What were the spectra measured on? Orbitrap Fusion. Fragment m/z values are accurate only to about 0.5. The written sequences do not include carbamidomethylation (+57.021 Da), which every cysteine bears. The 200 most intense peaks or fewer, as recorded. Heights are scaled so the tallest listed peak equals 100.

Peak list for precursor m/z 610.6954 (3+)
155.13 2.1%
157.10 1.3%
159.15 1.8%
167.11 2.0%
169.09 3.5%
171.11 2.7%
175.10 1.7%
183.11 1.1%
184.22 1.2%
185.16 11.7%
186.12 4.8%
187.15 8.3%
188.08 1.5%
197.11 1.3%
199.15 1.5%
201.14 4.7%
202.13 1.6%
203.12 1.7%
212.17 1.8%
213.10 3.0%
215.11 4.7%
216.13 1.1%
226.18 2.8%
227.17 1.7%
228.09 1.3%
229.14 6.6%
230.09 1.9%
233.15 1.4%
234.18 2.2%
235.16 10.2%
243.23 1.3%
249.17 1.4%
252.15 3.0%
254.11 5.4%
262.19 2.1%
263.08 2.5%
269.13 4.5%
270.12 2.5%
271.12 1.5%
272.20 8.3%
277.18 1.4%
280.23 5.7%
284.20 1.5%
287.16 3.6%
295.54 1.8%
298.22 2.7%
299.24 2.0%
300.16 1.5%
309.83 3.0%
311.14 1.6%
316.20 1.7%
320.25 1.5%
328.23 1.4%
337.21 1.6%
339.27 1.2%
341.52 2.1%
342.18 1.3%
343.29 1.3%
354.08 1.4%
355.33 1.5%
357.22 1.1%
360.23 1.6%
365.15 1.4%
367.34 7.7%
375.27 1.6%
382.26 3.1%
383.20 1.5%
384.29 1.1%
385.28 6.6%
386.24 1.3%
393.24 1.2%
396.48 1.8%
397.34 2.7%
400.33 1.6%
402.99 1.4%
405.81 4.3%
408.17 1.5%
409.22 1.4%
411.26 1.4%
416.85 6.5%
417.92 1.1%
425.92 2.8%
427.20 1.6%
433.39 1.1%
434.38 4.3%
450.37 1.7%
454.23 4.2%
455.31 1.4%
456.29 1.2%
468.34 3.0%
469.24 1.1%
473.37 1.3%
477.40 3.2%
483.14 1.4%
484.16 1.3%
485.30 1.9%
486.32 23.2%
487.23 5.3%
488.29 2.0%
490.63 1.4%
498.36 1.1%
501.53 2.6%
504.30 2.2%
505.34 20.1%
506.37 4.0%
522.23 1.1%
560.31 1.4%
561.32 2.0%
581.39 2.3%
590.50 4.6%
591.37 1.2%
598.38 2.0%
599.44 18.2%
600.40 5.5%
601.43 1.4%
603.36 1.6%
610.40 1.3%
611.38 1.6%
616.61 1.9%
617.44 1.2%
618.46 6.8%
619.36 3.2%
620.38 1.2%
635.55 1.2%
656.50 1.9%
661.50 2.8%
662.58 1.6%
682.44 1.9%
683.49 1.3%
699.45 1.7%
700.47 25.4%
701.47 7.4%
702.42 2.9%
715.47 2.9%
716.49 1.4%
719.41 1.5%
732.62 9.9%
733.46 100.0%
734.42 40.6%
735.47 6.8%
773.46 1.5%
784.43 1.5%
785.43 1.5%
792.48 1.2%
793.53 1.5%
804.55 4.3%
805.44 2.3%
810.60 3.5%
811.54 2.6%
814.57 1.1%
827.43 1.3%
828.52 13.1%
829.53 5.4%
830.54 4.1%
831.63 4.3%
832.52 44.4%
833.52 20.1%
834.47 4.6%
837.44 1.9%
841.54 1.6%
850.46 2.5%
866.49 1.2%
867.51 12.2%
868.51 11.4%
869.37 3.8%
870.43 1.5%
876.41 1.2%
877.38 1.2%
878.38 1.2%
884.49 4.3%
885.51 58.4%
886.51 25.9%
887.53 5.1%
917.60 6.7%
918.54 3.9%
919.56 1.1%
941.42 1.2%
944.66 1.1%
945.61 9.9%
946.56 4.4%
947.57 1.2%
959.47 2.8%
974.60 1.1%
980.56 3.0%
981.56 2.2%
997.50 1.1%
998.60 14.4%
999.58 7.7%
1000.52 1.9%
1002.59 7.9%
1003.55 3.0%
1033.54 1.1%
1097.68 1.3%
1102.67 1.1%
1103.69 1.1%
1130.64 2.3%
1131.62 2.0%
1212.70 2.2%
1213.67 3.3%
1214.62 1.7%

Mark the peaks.
185.16	y1 +R[+10.0083]
272.20	y2 +S
385.28	y3 +I
486.32	y4 +T
599.44	y5 +I
700.47	y6 +T
828.52	y7 +Q
885.51	y8 +G
998.60	y9 +I
1212.70	y11 +DV
280.23	b2 +R[+10.0083]L
505.34	b5 +PGA
618.46	b6 +I
733.46	b7 +D
416.85	b8++ +V
945.61	b9 +I
1002.59	b10 +G
1130.64	b11 +Q
167.11	y1-H2O
468.34	y4-H2O
581.39	y5-H2O
867.51	y8-H2O
262.19	b2-H2O
715.47	b7-H2O
832.52	b8 or y16++
386.24	y3 iso1
469.24	y4-H2O iso1
506.37	b5 iso1
619.36	b6 iso1
701.47	y6 iso1
716.49	b7-H2O iso1
734.42	b7 iso1
829.53	y7 iso1
886.51	y8 iso1
946.56	b9 iso1
999.58	y9 iso1
1003.55	b10 iso1
1131.62	b11 iso1

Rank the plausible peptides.
R[+10.0083]LPGAIDVIGQTITISR[+10.0083]
Match probability: 0.99